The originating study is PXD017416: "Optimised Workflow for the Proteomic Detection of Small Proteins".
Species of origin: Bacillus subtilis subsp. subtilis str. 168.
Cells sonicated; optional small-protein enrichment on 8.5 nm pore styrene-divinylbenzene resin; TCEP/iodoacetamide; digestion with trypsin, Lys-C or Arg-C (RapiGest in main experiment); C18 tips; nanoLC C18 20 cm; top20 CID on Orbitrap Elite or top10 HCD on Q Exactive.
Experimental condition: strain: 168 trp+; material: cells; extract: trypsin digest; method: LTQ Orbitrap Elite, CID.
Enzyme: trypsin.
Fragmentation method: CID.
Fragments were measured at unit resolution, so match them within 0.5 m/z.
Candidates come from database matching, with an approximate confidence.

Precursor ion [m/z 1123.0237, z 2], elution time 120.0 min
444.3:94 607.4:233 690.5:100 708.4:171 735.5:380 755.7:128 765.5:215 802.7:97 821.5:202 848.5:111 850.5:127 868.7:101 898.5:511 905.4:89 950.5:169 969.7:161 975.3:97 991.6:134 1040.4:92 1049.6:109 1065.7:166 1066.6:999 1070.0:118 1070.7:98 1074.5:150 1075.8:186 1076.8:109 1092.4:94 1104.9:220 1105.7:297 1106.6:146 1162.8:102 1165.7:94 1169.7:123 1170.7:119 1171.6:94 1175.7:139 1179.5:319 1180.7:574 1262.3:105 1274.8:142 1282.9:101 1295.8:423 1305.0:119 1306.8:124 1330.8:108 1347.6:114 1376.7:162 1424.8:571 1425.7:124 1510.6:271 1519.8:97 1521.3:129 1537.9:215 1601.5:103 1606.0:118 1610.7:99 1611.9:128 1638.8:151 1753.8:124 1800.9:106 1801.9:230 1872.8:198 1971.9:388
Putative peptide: [Carbamidomethyl]-DFATSELEDNPAYQYAVVR
Probability: 75%
Measured neutral mass: 2244.033 Da
Assigned peaks: 444.3 = y4, 607.4 = y5, 690.5 = b6-H2O, 708.4 = b6, 735.5 = y6, 821.5 = b7, 868.7 = y15-H2O++, 898.5 = y7, 950.5 = b8, 969.7 = y8, 1049.6 = y9-NH3, 1066.6 = y9, 1179.5 = b10, 1180.7 = y10, 1295.8 = y11, 1347.6 = b12, 1424.8 = y12, 1425.7 = y12 M+1, 1510.6 = b13, 1519.8 = y13-H2O, 1537.9 = y13, 1610.7 = a14, 1638.8 = b14, 1753.8 = y15, 1801.9 = b15, 1872.8 = b16, 1971.9 = b17